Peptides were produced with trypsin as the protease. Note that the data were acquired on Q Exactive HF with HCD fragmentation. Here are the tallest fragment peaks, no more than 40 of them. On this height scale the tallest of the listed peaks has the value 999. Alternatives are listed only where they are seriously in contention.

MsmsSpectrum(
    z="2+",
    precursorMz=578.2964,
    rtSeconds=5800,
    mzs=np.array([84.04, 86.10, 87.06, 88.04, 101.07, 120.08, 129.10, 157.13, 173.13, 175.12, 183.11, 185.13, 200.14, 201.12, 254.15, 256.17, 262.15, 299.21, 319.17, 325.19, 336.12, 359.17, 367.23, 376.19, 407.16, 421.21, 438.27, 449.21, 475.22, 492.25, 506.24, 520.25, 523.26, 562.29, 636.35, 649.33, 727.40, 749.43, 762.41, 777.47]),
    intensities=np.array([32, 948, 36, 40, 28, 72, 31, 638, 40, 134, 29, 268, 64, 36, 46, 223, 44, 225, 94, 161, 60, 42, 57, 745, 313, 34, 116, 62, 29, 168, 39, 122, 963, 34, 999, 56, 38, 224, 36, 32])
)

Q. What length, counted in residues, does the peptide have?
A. A total of 11 residues.

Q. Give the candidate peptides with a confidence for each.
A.
  AIAC[Trioxidation]LLFGGSR (90%)

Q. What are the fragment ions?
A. 175.12 y1; 262.15 y2; 319.17 y3; 376.19 y4; 523.26 y5; 636.35 y6; 749.43 y7; 185.13 b2; 256.17 b3; 407.16 b4; 520.25 b5; 359.17 y4-NH3; 506.24 y5-NH3; 157.13 a2; 492.25 a5; 336.12 int. IAC[Trioxidation]; 449.21 int. IAC[Trioxidation]L; 86.10 imm. L/I; 120.08 imm. F

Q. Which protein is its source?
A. DNA replication licensing factor MCM5 (MCM5, P33992), residues 352 to 362.

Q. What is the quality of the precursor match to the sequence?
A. Taking 578.2950 as the calculated m/z, the error equals +2.5 ppm.